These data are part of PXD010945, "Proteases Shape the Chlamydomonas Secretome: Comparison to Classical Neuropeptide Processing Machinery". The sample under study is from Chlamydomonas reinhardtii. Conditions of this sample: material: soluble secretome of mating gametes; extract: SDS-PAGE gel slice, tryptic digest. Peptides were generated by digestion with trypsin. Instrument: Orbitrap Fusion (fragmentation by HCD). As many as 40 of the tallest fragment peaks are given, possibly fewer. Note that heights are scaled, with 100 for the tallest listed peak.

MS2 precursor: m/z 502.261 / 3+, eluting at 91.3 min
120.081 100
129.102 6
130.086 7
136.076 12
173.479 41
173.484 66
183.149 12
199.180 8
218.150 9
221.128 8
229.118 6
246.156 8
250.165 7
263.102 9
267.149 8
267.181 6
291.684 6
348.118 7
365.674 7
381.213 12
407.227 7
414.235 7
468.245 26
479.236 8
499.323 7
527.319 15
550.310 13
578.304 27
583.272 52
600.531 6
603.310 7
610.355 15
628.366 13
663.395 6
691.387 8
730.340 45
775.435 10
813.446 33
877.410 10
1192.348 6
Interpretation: GKVELTFFDSYAK - very strong
Modified residues: none; Molecular formula: C71H105N15O21; Explained intensity: 56%; Cleavages seen: 8 of 12; Species: Chlamydomonas reinhardtii; Order not fixed by the main ion series: G1-E4, A12-K13
Fragment assignments: 120.081 is imm. F | 129.102 is y1-H2O | 130.086 is y1-NH3 | 136.076 is imm. Y | 218.150 is y2 | 229.118 is VE internal | 263.102 is FD internal | 267.181 is b3-H2O | 365.674 is y6++ | 381.213 is y3 | 414.235 is b4 | 468.245 is y4 | 499.323 is a5 | 527.319 is b5 | 583.272 is y5 | 610.355 is b6-H2O | 628.366 is b6 | 730.340 is y6 | 775.435 is b7 | 877.410 is y7